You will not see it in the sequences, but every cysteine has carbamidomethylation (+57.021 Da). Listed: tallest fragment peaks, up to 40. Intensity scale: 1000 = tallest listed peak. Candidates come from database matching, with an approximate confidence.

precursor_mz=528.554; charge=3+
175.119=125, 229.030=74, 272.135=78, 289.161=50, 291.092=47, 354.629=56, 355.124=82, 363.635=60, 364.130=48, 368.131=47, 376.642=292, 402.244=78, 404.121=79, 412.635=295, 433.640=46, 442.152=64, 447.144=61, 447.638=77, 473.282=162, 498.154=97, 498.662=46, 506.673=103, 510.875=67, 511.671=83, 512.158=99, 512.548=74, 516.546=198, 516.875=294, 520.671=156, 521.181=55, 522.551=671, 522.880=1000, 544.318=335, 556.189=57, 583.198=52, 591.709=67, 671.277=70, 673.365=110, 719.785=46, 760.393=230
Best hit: unidentified
Measured neutral mass: 1582.640 Da

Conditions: The sample material stems from Homo sapiens. The proteins were cleaved with trypsin. Instrument used: Orbitrap Eclipse. Fragmentation used: HCD.